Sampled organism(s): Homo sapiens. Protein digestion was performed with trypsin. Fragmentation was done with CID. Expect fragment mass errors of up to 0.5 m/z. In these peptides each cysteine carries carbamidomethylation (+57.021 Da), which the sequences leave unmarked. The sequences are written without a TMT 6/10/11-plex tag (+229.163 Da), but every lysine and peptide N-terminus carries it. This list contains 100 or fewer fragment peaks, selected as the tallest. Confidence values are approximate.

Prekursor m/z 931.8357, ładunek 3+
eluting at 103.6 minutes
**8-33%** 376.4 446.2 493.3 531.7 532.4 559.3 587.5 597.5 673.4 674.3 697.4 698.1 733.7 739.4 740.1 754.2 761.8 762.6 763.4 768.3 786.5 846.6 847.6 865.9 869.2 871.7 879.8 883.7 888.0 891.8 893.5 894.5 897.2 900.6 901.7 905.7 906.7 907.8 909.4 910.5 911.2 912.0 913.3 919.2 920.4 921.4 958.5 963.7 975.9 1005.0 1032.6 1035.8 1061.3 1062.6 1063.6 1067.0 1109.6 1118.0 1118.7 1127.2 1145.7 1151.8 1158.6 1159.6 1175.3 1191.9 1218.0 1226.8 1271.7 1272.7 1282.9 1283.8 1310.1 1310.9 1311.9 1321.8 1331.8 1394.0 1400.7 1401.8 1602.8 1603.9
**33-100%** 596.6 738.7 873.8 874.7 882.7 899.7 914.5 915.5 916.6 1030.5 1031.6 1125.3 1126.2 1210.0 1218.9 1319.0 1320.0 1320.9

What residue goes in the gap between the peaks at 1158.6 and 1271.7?
The distance between the peaks is 113.1, which fits the residue mass of leucine or isoleucine (L/I), 113.1.

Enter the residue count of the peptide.
Its length is 18 residues.

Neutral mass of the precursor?
The calculation (m/z − 1.00728) × 3 returns 2792.485 Da.

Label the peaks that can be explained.
ion	m/z
y1	376.4
y2	733.7
y3	846.6
y5	1062.6
y6	1191.9
y6(2+)	596.6
y8	1394.0
y11(2+)	882.7
y14(2+)	1061.3
y15(2+)	1118.0
y17(2+)	1218.0
b2	446.2
b3	559.3
b4	673.4
b5	786.5
b7	1030.5
b8	1158.6
b9	1271.7
b10	1400.7
b12	1602.8
b17(2+)	1210.0
b4 13C	674.3
b7 13C	1031.6
y5 13C	1063.6
b8 13C	1159.6
b9 13C	1272.7
b10 13C	1401.8
b12 13C	1603.9

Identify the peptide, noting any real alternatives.
ESLNLEDQIESDESELKK
Certainty: very high